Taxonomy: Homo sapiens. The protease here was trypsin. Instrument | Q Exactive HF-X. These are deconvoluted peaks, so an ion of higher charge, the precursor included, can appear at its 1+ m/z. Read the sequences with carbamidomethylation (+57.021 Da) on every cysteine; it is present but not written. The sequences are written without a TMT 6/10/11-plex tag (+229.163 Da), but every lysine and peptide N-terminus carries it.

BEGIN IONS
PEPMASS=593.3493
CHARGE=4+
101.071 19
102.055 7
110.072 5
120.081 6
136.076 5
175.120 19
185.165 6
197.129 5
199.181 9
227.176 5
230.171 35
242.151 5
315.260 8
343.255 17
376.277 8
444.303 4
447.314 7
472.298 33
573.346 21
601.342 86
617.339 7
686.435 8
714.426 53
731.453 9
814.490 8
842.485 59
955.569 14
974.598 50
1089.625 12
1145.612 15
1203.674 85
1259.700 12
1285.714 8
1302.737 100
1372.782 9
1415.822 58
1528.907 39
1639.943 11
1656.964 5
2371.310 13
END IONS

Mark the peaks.
175.120: y1 +R, 617.339: y5, 974.598: y6 +K, 1089.625: y7 +D, 1203.674: y8 +N, 1302.737: y9 +V, 1415.822: y10 +I, 1528.907: y11 +L, 1656.964: y12 +Q, 343.255: b1 +I, 472.298: b2 +E, 601.342: b3 +E, 714.426: b4 +L, 842.485: b5 +Q, 955.569: b6 +L, 1285.714: y9-NH3, 1639.943: y12-NH3, 315.260: a1, 444.303: a2, 573.346: a3, 686.435: a4, 814.490: a5, 199.181: int(LI-CO), 227.176: int(LI), 242.151: int(LQ), 101.071: Q immonium, 102.055: E immonium, 230.171: tag ion

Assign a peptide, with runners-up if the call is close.
IEELQLIVNDKSQNLR (confidence 99%)

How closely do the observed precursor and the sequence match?
Calculation gives m/z 593.3494, hence an error of -0.1 ppm.